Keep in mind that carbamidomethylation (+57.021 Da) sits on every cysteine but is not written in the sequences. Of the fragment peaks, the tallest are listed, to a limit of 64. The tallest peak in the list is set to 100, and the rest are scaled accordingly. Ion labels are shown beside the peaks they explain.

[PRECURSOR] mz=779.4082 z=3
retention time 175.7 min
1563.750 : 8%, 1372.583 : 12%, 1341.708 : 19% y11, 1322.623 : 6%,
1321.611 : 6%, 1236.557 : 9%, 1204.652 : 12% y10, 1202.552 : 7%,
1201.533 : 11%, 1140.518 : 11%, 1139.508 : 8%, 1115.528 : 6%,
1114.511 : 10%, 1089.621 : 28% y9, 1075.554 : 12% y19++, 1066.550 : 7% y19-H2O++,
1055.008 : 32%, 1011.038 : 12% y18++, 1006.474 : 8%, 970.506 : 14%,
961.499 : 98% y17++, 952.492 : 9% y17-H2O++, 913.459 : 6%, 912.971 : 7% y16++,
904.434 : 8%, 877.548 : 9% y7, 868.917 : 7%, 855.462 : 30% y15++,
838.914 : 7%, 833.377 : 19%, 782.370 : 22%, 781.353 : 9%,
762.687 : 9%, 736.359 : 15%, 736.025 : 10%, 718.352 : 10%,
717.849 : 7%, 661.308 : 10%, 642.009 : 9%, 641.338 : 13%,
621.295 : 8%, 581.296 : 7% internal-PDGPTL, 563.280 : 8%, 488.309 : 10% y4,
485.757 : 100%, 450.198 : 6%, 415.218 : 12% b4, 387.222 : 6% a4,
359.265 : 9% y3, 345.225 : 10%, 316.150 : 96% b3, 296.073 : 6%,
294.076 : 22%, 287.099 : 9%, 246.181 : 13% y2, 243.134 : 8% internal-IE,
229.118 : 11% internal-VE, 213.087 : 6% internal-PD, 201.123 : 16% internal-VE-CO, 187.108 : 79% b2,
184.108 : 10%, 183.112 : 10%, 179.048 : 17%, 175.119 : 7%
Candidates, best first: {"SVEVPDGPTLHDPDLYIEIVK": 0.99}
Modified residues: none | Precursor error: +3.4 ppm | Explained intensity: 50% | Bonds covered: 12 of 20 | Organism: Homo sapiens

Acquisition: Species of origin: Homo sapiens. Experimental condition: material: peripheral blood mononuclear cell nuclear extract; treatment: none (nuclear proteome); extract: nuclear extract, FASP digest; method: label-free, SAX fractionation; fraction: SAX pH 3. The method of fragmentation was HCD.